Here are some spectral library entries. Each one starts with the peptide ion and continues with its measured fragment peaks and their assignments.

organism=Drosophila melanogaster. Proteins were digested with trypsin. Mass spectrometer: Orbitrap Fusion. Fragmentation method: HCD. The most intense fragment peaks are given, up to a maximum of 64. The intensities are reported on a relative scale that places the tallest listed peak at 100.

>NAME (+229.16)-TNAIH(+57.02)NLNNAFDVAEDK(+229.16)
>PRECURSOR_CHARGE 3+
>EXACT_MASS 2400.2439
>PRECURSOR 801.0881
Product m/z | norm. int. [%] | assignment
110.071 | 12.8 | imm(H)
120.081 | 32.6 | imm(F)
136.076 | 37.9 | 
156.077 | 6.0 | 
159.092 | 6.7 | 
167.093 | 74.3 | 
173.150 | 6.1 | 
176.159 | 5.6 | 
227.964 | 9.1 | 
230.169 | 61.0 | tag ion
243.108 | 7.5 | 
290.080 | 6.3 | 
296.150 | 5.8 | 
330.200 | 6.5 | 
331.218 | 6.4 | b1
344.214 | 8.7 | 
376.275 | 61.9 | y1
398.237 | 7.2 | 
412.234 | 50.1 | b5++
433.297 | 9.2 | 
445.260 | 6.3 | b2
455.259 | 12.2 | 
459.276 | 11.6 | 
469.256 | 55.0 | b6++
473.328 | 100.0 | 
488.304 | 6.4 | a3
491.302 | 17.1 | y2
511.800 | 23.0 | 
516.297 | 23.0 | b3
525.798 | 17.5 | b7++
558.345 | 18.8 | 
572.397 | 9.6 | 
574.306 | 9.3 | b8-NH3++
582.820 | 31.6 | b8++
601.385 | 12.5 | a4
617.330 | 11.8 | 
620.345 | 13.6 | y3
625.844 | 6.4 | 
629.382 | 50.4 | b4
631.328 | 19.0 | b9-NH3++
639.839 | 23.7 | b9++
643.435 | 7.1 | 
652.848 | 8.9 | 
659.391 | 12.1 | 
666.846 | 6.2 | b10-NH3++
675.358 | 20.4 | b10++
691.382 | 29.7 | y4
787.487 | 9.1 | 
790.451 | 19.6 | y5
797.893 | 6.3 | b12-NH3++
806.408 | 11.2 | b12++
819.421 | 7.2 | 
823.461 | 5.9 | b5
905.476 | 18.4 | y6
920.472 | 9.7 | b6-NH3
937.505 | 6.1 | b6
948.465 | 47.0 | 
1052.546 | 11.6 | y7
1083.536 | 7.9 | 
1084.537 | 9.4 | 
1111.528 | 26.7 | 
1224.613 | 10.1 | 
1225.617 | 10.6 | 
1257.788 | 6.6 | 
Match confidence: highly likely

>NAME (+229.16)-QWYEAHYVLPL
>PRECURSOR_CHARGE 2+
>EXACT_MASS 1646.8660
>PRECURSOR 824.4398
Product m/z | norm. int. [%] | assignment
110.071 | 100.0 | imm(H)
120.081 | 6.0 | 
136.076 | 17.2 | imm(Y)
159.092 | 1.8 | imm(W)
169.097 | 1.8 | 
175.119 | 2.4 | 
177.102 | 9.3 | 
181.108 | 5.0 | int. AH-CO
183.149 | 2.6 | 
192.077 | 1.5 | 
200.139 | 1.6 | 
204.134 | 3.1 | 
209.103 | 1.8 | int. AH
227.957 | 4.0 | 
229.118 | 1.9 | 
229.154 | 24.0 | y2
230.170 | 12.5 | tag ion
235.144 | 1.9 | 
273.135 | 2.0 | int. HY-CO
276.170 | 8.3 | 
301.130 | 4.0 | int. HY
340.150 | 2.0 | 
340.191 | 4.5 | 
342.239 | 1.6 | y3
354.189 | 2.1 | 
358.229 | 6.1 | b1
376.219 | 1.9 | 
376.276 | 6.1 | 
377.239 | 1.5 | 
418.710 | 2.1 | 
419.212 | 2.8 | 
432.224 | 1.9 | 
447.312 | 2.1 | 
508.762 | 12.8 | 
509.262 | 16.3 | 
516.314 | 1.9 | a2
522.759 | 17.7 | b6++
523.260 | 25.5 | 
544.307 | 7.8 | b2
548.361 | 4.1 | 
590.793 | 7.0 | 
604.290 | 3.3 | b7++
604.364 | 2.2 | y5
604.792 | 5.0 | 
649.348 | 1.5 | 
679.376 | 1.6 | a3
703.434 | 2.9 | 
707.370 | 6.0 | b3
761.441 | 1.7 | 
806.425 | 4.0 | 
808.419 | 2.6 | a4
832.477 | 3.7 | 
836.413 | 25.4 | b4
879.457 | 4.1 | a5
880.459 | 4.8 | 
907.450 | 50.6 | b5
908.454 | 58.7 | 
919.516 | 1.6 | 
1016.514 | 3.2 | a6
1044.510 | 4.8 | b6
1045.512 | 8.1 | 
1060.587 | 3.0 | 
1061.588 | 5.0 | 
1179.580 | 1.5 | 
Match confidence: almost certain